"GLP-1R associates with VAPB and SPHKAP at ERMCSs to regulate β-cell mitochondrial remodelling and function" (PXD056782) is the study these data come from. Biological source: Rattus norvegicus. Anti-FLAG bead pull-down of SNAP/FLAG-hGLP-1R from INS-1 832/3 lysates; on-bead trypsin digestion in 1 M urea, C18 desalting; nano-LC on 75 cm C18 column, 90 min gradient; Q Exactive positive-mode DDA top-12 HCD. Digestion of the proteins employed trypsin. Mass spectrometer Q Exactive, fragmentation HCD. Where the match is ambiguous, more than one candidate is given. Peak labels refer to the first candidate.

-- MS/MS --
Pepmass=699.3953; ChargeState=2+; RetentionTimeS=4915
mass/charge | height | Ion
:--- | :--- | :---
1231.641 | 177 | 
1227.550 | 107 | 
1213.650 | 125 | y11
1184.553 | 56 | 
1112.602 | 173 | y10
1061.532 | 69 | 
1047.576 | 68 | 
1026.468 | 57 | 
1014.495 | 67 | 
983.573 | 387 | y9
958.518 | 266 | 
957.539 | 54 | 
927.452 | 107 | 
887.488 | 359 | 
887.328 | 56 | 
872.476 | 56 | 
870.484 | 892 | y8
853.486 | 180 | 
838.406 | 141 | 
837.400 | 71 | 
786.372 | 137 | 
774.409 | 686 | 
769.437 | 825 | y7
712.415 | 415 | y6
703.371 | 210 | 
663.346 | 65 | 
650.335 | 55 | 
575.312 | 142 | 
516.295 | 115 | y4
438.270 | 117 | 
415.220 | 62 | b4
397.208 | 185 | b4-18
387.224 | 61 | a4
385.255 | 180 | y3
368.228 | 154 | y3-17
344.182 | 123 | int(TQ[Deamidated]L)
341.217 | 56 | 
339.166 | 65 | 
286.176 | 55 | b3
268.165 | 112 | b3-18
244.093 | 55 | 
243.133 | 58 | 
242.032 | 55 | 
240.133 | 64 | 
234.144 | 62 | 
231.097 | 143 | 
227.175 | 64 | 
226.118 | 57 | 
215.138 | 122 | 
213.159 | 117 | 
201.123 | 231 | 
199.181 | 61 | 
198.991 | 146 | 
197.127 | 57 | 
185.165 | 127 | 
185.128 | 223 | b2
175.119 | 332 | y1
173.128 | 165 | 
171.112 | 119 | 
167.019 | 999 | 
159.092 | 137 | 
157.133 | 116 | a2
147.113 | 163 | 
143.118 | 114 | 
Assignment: LATQ[Deamidated]LTGPVMPIR [very strong, 99%]
Molecular formula: C62H108N16O18S
Theoretical neutral mass: 1396.7748 Da
Error: +0.9 ppm
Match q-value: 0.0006
Observed mass: 1396.776 Da
Residues the ladder does not order: L1-A2, P8-V9, P11-I12